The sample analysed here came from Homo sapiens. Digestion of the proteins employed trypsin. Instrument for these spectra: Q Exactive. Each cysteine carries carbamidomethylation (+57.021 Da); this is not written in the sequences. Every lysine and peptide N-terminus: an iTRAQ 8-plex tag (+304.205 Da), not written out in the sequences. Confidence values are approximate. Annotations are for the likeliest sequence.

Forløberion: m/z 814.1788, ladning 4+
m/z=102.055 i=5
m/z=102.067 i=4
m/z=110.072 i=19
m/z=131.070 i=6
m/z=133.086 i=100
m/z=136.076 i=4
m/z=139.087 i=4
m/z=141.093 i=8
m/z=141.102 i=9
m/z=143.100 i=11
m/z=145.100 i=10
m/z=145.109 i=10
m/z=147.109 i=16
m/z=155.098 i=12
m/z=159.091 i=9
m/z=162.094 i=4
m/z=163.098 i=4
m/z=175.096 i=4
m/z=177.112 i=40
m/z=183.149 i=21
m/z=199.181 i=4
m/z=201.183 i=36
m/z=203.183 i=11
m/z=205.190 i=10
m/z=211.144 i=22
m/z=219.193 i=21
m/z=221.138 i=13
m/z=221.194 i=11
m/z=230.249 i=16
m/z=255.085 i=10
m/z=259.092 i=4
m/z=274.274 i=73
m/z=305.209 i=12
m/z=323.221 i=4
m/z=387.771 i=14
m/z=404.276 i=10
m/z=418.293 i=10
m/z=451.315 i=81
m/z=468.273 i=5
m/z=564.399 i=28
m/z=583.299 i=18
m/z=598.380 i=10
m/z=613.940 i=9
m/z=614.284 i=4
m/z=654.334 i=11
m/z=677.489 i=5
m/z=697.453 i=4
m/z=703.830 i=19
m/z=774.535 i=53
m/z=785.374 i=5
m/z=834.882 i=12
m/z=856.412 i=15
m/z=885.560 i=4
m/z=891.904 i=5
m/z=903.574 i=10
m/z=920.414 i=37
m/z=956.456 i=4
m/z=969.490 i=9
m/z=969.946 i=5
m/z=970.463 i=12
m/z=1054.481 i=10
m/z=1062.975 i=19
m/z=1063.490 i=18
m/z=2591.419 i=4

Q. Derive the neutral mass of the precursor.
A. Taking the proton mass 1.00728 off the m/z and then multiplying by 4 gives 3252.686 Da.

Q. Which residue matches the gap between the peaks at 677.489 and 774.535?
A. The gap amounts to 97.046; the matching residue is proline (P) at residue mass 97.053.

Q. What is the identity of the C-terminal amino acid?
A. Lysine [K].

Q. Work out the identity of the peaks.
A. {"y1": 451.315, "y2": 564.399, "y3": 677.489, "y4": 774.535, "y4++": 387.771, "y5": 903.574, "b1": 468.273, "b2": 583.299, "b3": 654.334, "b4": 785.374, "b5": 856.412, "b6": 969.490, "b10++": 703.830, "b12++": 834.882, "b13++": 891.904, "b14++": 920.414, "b15++": 969.946, "b17++": 1062.975, "y5-H2O": 885.560, "immonium E": 102.055, "immonium H": 110.072, "immonium Y": 136.076, "tag ion": 305.209}

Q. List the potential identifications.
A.
* YDAMALGNHEFDNGVEGLIEPLLK (prob. 0.99)